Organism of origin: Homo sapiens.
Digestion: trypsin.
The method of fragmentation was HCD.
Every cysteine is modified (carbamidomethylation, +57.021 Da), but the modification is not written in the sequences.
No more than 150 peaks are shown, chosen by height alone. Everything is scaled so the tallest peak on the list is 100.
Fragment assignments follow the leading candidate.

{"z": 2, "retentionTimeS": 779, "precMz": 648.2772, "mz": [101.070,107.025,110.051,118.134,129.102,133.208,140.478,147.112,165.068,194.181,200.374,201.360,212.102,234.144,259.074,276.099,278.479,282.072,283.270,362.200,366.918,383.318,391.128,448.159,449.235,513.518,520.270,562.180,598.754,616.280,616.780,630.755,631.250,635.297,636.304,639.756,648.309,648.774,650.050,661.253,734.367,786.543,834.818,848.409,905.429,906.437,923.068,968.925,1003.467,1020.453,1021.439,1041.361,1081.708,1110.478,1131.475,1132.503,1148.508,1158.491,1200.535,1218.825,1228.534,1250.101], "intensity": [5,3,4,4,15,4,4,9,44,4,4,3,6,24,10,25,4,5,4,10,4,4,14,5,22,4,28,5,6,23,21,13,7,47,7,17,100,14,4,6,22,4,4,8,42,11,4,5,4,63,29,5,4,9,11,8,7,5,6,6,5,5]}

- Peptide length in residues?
  The peptide is 12 residues long.

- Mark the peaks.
  y1 +K (147.112), y2 +S (234.144), y3 +Q (362.200), y4 +S (449.235), y5 +A (520.270), y6 +D (635.297), y7 +V (734.367), y8 +N (848.409), y9 +G (905.429), y10 +D (1020.453), y11 +Q (1148.508), b2 +M(+15.99)Q (276.099), b3 +D (391.128), b6 +GNV (661.253), y1-H2O (129.102), y11-NH3 (1131.475), b2-CH4SO (212.102), b2-NH3 (259.074), parent-CH4SO^2 (616.280), parent-NH3^2 (639.756), immonium Q (101.070), parent-CH4SO^2 13C (616.780), y6 13C (636.304), y9 13C (906.437)

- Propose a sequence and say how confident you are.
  {"M(+15.99)QDGNVDASQSK": "confident"}

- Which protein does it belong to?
  Plasma membrane calcium-transporting ATPase 2 (ATP2B2, Q01814), residues 336 to 347.

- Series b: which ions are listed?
  b2, b3 and b6.

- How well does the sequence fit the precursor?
  The computed m/z is 648.2802; the error is therefore -4.7 ppm.